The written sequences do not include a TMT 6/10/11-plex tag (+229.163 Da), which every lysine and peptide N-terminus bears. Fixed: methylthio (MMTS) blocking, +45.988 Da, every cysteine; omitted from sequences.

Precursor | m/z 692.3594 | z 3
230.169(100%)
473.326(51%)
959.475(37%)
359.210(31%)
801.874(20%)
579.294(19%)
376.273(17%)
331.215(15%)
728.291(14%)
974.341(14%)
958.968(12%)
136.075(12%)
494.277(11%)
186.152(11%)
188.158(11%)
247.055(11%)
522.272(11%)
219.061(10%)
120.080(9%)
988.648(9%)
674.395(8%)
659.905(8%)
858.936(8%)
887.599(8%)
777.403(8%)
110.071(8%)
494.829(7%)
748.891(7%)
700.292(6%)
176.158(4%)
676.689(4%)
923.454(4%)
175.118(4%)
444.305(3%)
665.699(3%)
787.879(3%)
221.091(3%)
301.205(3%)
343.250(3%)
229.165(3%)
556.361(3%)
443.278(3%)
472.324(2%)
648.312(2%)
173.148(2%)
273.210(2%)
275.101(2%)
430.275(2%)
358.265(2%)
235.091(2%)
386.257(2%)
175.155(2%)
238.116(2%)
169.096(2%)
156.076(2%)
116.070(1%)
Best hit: EYGCPCITGKPK, 99%
PTMs: only the fixed ones | Formula: C82[13C]12H154N17[15N]3O23S4 | Explained intensity: 72% | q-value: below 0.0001 | Observed mass: 2074.056 Da | Order not fixed by the main ion series: P5-C6, G9-K10
Fragment annotation: 136.075: Y immonium, 219.061: internal-CP-CO, 221.091: internal-YG, 230.169: tag ion, 247.055: internal-CP, 331.215: a1, 358.265: y1-H2O, 359.210: b1, 376.273: y1, 444.305: y4^2, 473.326: y2, 494.277: a2, 494.829: y5^2, 522.272: b2, 579.294: b3, 674.395: y8^2, 700.292: a4, 728.291: b4, 748.891: y9^2, 777.403: y10^2, 801.874: b10^2, 858.936: y11^2, 887.599: y4, 974.341: b6, 988.648: y5

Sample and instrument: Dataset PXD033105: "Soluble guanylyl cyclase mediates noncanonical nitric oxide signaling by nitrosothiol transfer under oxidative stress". The study covers Mus musculus and Rattus norvegicus. The proteins were cleaved with trypsin. MS instrument: Q Exactive HF.